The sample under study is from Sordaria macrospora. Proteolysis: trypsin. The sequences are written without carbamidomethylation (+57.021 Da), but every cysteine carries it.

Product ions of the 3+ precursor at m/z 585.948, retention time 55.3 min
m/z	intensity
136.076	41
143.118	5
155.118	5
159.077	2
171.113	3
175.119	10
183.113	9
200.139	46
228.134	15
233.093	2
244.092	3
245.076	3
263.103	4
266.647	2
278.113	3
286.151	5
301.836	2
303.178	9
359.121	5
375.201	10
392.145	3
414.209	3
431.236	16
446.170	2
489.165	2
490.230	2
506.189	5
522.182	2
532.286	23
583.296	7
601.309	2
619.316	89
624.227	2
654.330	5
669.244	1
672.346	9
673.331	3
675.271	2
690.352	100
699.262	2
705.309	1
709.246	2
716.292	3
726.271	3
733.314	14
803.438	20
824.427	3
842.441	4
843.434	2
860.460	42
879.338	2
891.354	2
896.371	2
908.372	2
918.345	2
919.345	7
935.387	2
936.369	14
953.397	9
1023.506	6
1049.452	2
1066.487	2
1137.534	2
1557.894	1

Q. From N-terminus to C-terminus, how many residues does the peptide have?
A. Peptide length = 15 residues.

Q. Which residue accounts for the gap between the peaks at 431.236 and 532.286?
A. Subtraction gives 101.050, which matches the residue mass of threonine (T) (101.048).

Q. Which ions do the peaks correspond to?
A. 136.076: immonium Y, 143.118: internal GL-28, 159.077: internal AS, 171.113: internal GL, 175.119: y1, 200.139: a2, 228.134: b2, 244.092: internal EN, 245.076: internal DE, 263.103: internal FD, 266.647: y4(2+), 278.113: internal NY, 286.151: y2-17, 303.178: y2, 359.121: internal DEN, 375.201: b3, 392.145: internal FDE, 414.209: y3-17, 431.236: y3, 490.230: b4, 506.189: internal FDEN, 522.182: internal DENY, 532.286: y4, 601.309: y5-18, 619.316: y5, 672.346: y6-18, 673.331: y6-17, 690.352: y6, 716.292: b6-17, 733.314: b6, 803.438: y7, 842.441: y8-18, 843.434: y8-17, 860.460: y8, 896.371: b7, 935.387: b8-18, 936.369: b8-17, 953.397: b8, 1049.452: b9-17, 1066.487: b9

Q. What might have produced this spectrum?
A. NLFDENYGLASTQQR, 99%

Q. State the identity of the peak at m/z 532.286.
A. m/z 532.286, ion y4, the last 4 residues (TQQR), charge 1+.

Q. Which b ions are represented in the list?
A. b2, b3, b4, b6, b7, b8 and b9.

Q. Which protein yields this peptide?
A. NAD-specific glutamate dehydrogenase (SMACR_01896, A0A8S8ZTD9), residues 611 to 625.